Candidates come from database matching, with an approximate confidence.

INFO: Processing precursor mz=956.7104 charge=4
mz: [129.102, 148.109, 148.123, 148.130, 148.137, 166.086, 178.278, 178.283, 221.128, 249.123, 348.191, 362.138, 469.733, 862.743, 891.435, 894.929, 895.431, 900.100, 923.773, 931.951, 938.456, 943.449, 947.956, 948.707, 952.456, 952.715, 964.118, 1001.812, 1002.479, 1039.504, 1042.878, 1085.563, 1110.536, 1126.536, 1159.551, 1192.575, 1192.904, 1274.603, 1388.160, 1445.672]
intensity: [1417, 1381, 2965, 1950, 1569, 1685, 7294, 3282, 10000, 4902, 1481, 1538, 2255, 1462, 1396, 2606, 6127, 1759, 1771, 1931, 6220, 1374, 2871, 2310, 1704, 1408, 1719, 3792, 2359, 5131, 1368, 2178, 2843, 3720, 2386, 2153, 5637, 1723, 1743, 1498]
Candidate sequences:
  TFVM(+15.99)DVLIDDLHFETFRGDGM(+15.99)IISTPTGSTAYNK, low, 60%
Explained peaks: 129.102 is y1-H2O | 221.128 is a2 | 249.123 is b2 | 348.191 is b3 | 362.138 is int. VM(+15.99)D | 469.733 is y9++ | 900.100 is b23+++ | 938.456 is y9 | 952.456 is p-NH3++++ | 952.715 is p-NH3++++ M+1 | 1039.504 is y10 | 1110.536 is b30+++ | 1126.536 is y11 | 1159.551 is y31+++ | 1192.575 is y32+++ | 1192.904 is y32+++ M+1

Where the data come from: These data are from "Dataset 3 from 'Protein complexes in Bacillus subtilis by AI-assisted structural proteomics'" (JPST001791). Sample organism: Bacillus subtilis subsp. subtilis str. 168. Conditions of this sample: strain: 168; material: cells, soluble proteome; treatment: in-cell crosslinking with DSSO; extract: crosslinked peptides enriched by cation exchange and size exclusion chromatography. The proteins had been digested by trypsin. Mass spectrometer: Orbitrap Fusion Lumos.